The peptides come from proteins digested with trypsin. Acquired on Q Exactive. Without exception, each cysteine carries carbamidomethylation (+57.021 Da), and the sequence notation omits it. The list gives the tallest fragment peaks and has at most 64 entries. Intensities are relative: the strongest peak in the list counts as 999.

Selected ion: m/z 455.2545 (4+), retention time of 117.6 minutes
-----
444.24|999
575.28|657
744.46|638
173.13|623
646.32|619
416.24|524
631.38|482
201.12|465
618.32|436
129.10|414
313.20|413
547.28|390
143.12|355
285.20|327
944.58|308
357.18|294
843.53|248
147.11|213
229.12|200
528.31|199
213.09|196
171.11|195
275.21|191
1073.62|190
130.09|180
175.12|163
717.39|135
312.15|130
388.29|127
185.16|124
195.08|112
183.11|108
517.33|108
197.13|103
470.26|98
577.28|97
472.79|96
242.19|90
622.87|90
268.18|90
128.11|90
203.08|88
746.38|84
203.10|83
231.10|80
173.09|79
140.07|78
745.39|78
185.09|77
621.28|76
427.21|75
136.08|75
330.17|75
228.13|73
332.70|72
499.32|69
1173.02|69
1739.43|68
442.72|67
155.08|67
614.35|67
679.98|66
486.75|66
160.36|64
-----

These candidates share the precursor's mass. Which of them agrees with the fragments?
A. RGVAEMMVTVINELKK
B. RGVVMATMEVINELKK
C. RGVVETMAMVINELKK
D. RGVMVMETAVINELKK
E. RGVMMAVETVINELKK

Option E. Looking at matched b and y ions, we get 10 for A, 9 for B, 8 for C, 9 for D and 15 for E.

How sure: near certain, 99%
Fragment ions: 129.10 = y1-H2O, 130.09 = y1-NH3, 143.12 = AV-CO internal, 147.11 = y1, 171.11 = AV internal, 173.13 = TV-CO internal, 183.11 = TV-H2O internal, 201.12 = TV internal, 203.08 = MA internal, 203.10 = ET-CO internal, 213.09 = ET-H2O internal, 228.13 = IN internal, 229.12 = VE internal, 231.10 = ET internal, 242.19 = LK internal, 275.21 = y2, 285.20 = a3, 312.15 = VET-H2O internal, 313.20 = b3, 330.17 = VET internal, 357.18 = INE internal, 388.29 = y3, 416.24 = a4, 427.21 = b4-NH3, 444.24 = b4, 470.26 = INEL internal, 472.79 = y8(2+), 499.32 = y4-H2O, 517.33 = y4, 528.31 = y9-H2O(2+), 547.28 = a5, 575.28 = b5, 614.35 = y5-NH3, 618.32 = a6, 631.38 = y5, 646.32 = b6, 717.39 = a7, 744.46 = y6, 745.39 = b7, 843.53 = y7, 944.58 = y8, 1073.62 = y9